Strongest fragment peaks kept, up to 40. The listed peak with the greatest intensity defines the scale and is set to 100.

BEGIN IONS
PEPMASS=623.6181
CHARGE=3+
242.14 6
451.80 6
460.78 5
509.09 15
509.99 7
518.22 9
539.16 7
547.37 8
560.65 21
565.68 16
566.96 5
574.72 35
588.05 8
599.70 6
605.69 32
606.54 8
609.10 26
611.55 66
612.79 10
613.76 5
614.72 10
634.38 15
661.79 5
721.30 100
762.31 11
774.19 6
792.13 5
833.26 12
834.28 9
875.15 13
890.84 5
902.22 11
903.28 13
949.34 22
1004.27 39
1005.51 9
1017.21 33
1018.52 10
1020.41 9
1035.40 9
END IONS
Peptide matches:
  EKEEEFQDLSSDDIGK [99%]
Modified residues: none | Formula: C78H121N19O34 | Monoisotopic mass: 1867.8323 Da | Precursor mass error: +0.1 ppm | Intensity explained: 45% | Bond coverage: 7 of 15 | Order not fixed by the main ion series: E1-F6, D12-I14, G15-K16
Labelled peaks: {"460.78": "b7++", "509.09": "b8-H2O++", "518.22": "b8++", "539.16": "y10++", "547.37": "y5", "565.68": "b9-H2O++", "574.72": "b9++", "634.38": "y6", "661.79": "b11++", "721.30": "y7", "774.19": "b6-H2O", "792.13": "b6", "833.26": "b14++", "902.22": "b7-H2O", "903.28": "b7-NH3", "949.34": "y9", "1035.40": "b8"}

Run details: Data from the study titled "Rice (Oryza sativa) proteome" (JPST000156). Derived from Oryza sativa. Sample details: material: undifferentiated cultured cells; extract: tryptic digest; fraction: SCX fraction 2. Proteins were cut into peptides with trypsin. Acquired on LTQ Orbitrap. Low-resolution MS/MS; allow 0.5 m/z on fragment masses.